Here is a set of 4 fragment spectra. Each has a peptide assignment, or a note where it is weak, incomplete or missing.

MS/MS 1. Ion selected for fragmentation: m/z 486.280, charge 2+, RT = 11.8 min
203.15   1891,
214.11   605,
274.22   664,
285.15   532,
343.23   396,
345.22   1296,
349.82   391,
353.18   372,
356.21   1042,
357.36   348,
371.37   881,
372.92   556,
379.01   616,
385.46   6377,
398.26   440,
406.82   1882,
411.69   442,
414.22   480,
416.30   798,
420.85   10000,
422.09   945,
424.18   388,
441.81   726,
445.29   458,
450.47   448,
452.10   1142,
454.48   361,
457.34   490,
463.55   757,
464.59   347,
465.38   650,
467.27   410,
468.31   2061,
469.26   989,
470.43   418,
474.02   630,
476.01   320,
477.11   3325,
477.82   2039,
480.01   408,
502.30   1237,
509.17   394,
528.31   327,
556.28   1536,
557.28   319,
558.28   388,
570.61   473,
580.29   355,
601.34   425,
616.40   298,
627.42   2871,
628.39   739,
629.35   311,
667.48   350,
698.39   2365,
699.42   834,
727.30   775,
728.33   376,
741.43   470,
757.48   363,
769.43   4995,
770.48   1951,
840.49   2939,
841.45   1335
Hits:
- VDKAAAAAAAL (99%)
Measured neutral mass: 970.545 Da
Specificity: one end was not made by the enzyme
Order taken from the database: V1-D2
Peaks accounted for: 203.15 = y2, 274.22 = y3, 343.23 = b3, 345.22 = y4, 385.46 = b9(2+), 398.26 = y5-18, 414.22 = b4, 416.30 = y5, 420.85 = b10(2+), 467.27 = b5-18, 468.31 = b5-17, 477.11 = p-18(2+), 528.31 = a6, 556.28 = b6, 557.28 = b6 iso1, 558.28 = y7, 627.42 = b7, 628.39 = b7 iso1, 698.39 = b8, 699.42 = b8 iso1, 741.43 = a9, 757.48 = y9, 769.43 = b9, 770.48 = b9 iso1, 840.49 = b10, 841.45 = b10 iso1

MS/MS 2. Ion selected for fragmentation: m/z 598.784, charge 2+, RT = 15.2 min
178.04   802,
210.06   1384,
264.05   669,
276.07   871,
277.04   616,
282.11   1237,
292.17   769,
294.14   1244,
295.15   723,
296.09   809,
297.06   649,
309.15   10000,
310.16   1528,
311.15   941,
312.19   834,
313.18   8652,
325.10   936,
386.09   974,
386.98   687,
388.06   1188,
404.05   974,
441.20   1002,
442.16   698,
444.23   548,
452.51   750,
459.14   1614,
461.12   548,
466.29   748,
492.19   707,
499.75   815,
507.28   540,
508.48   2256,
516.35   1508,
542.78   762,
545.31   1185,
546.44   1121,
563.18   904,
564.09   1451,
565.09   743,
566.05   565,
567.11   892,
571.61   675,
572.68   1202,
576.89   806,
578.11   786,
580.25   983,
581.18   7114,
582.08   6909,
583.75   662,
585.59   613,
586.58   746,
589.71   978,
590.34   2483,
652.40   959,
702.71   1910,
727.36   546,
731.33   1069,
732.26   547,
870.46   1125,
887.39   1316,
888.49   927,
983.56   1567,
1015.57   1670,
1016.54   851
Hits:
- SKAEEWGVQY (60%)
Measured neutral mass: 1195.553 Da
Peaks accounted for: 292.17 = y2-18, 310.16 = y2, 444.23 = b8(2+), 466.29 = y4, 545.31 = b5, 589.71 = p-18(2+), 652.40 = y5, 731.33 = b6, 732.26 = b6 iso1, 870.46 = b8-17, 887.39 = b8, 888.49 = b8 iso1, 1015.57 = b9, 1016.54 = b9 iso1

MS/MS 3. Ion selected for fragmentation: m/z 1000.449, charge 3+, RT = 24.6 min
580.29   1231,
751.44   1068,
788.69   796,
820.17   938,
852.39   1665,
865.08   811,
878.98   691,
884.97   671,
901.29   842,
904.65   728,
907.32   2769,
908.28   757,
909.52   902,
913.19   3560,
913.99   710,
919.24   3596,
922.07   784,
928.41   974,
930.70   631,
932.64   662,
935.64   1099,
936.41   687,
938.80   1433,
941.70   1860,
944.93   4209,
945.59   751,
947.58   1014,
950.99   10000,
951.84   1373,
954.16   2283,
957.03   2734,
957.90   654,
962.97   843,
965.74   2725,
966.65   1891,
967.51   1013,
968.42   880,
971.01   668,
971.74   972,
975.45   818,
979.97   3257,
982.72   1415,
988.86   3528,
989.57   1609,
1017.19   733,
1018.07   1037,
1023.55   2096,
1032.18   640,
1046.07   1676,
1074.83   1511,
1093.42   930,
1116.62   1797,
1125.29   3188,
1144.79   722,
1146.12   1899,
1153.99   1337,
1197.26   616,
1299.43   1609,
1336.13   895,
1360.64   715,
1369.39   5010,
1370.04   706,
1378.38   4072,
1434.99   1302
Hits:
- EAESC(+57.02)DC(+57.02)LQGFQLTHSLGGGTGSGM(+15.99)GTLL (99%)
Measured neutral mass: 2998.325 Da
Specificity: one end was not made by the enzyme
Order taken from the database: E1-Q9, G10-T14, H15-S16, G20-T21, G24-M25, G26-T27
Peaks accounted for: 751.44 = y8, 852.39 = b7 or y9, 909.52 = y10, 932.64 = b16(2+), 954.16 = y20(2+), 979.97 = b17-18(2+), 988.86 = b17(2+), 1023.55 = y12, 1046.07 = b19(2+), 1074.83 = y22(2+) or b20(2+), 1093.42 = b9, 1125.29 = b21(2+), 1144.79 = b22-18(2+), 1153.99 = b22(2+), 1197.26 = b23(2+), 1299.43 = b25(2+), 1360.64 = y15, 1369.39 = b27-18(2+), 1378.38 = b27(2+), 1434.99 = b28(2+)

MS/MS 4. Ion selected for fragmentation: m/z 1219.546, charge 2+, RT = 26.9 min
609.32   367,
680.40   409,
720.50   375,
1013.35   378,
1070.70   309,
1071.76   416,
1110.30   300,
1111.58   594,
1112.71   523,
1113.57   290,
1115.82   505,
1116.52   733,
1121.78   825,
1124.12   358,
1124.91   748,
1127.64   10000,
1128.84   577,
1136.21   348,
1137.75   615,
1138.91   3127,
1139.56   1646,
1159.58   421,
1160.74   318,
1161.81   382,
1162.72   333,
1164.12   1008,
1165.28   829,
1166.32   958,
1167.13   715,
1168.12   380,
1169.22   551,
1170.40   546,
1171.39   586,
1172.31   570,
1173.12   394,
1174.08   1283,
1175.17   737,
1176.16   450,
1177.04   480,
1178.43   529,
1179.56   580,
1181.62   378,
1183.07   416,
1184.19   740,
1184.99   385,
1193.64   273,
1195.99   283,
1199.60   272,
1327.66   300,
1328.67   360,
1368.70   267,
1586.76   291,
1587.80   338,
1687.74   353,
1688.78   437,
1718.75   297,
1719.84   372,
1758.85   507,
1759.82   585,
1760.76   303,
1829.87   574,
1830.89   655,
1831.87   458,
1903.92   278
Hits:
- LC(+57.02)YVALDFEQEM(+15.99)ATAASSSSLE (90%)
Measured neutral mass: 2437.077 Da
Specificity: one end was not made by the enzyme
Order taken from the database: L1-L6, D7-E9, M12-T14, S17-E22
Peaks accounted for: 609.32 = y6, 680.40 = y7, 720.50 = b6, 1111.58 = b9, 1112.71 = b9 iso1, 1181.62 = y12-18, 1199.60 = y12, 1327.66 = y13, 1368.70 = b11, 1687.74 = b14, 1688.78 = b14 iso1, 1718.75 = y16, 1719.84 = y16 iso1, 1758.85 = b15, 1759.82 = b15 iso1, 1829.87 = b16, 1830.89 = b16 iso1

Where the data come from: The biological material was derived from Homo sapiens. The study asks whether cannabidiol (CBD) acts on autophagy in HIV-1 infected myeloid cells. Lysates of HIV-1 infected U1 monocytes and PMA-differentiated U1 macrophages were pulled down with biotinylated CBD or D-biotin control on streptavidin beads, washed at low (TNE50) or high (TNE300) salt, and bound proteins were identified by LC-MS/MS. The enzyme used for digestion was trypsin. Instrument: Orbitrap Fusion, CID. Fragment tolerance: 0.5 m/z.